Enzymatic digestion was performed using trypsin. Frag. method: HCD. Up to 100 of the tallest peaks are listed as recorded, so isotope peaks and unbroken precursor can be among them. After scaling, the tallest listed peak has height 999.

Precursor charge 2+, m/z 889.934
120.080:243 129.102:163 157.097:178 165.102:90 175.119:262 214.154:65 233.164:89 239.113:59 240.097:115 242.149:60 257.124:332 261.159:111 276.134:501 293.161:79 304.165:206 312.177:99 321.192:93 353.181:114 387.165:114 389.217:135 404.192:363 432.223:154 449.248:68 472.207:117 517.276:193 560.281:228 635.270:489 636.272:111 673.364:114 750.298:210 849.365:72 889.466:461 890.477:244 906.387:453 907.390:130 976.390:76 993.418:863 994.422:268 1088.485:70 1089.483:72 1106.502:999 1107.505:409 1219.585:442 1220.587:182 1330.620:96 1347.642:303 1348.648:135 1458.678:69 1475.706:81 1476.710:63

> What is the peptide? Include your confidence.
  [Carbamyl]-LFQQILSGVDYC[Carbamidomethyl]HR	0.99

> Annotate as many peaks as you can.
  120.080 imm. F
  129.102 a1
  157.097 b1
  175.119 y1
  214.154 int QI-CO
  242.149 int QI
  257.124 int QQ
  276.134 int FQ
  304.165 b2
  312.177 y2
  404.192 int FQQ
  432.223 b3
  472.207 y3
  517.276 int FQQI
  560.281 b4
  635.270 y4
  636.272 y4 isotope
  673.364 b5
  750.298 y5
  849.365 y6
  906.387 y7
  907.390 y7 isotope
  976.390 y8-NH3
  993.418 y8
  994.422 y8 isotope
  1088.485 y9-H2O
  1089.483 y9-NH3
  1106.502 y9
  1107.505 y9 isotope
  1219.585 y10
  1220.587 y10 isotope
  1330.620 y11-NH3
  1347.642 y11
  1348.648 y11 isotope
  1458.678 y12-NH3
  1475.706 y12
  1476.710 y12 isotope

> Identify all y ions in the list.
y1, y2, y3, y4, y5, y6, y7, y8, y9, y10, y11 and y12.

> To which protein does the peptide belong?
5'-AMP-activated protein kinase catalytic subunit alpha-1 (PRKAA1, Q13131), residues 130 to 143.